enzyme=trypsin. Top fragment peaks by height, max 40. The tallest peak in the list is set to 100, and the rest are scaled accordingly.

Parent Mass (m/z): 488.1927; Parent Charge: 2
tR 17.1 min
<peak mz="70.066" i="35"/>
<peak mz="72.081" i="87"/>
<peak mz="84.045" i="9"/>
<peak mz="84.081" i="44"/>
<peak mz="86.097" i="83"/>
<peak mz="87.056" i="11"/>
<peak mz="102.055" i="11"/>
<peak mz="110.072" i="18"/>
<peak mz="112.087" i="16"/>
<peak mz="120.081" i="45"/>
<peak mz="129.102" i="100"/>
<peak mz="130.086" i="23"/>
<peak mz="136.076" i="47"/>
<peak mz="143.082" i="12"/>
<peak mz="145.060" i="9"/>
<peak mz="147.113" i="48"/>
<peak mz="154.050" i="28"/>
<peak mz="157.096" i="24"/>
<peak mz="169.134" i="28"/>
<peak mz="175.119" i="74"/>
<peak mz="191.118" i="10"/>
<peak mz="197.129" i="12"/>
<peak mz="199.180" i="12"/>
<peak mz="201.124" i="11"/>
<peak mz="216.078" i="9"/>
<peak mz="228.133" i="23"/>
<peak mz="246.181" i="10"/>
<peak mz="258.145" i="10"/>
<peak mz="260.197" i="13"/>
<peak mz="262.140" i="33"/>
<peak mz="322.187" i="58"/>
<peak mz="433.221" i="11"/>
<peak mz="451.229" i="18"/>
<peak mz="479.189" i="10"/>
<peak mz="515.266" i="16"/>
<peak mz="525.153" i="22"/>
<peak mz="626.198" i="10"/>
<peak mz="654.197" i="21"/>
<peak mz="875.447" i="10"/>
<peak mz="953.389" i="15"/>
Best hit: SGNEDEFR plus a sodium ion in place of a proton (+21.982 Da), site not determined (90%)
Interpreted peaks: 175.119 -> y1, 322.187 -> y2, 451.229 -> y3, 145.060 -> b2, 525.153 -> b5, 654.197 -> b6, 433.221 -> y3-H2O, 626.198 -> a6, 479.189 -> p-H2O²⁺, 84.045 -> imm E-H2O, 87.056 -> imm N, 102.055 -> imm E, 112.087 -> imm R-NH3, 120.081 -> imm F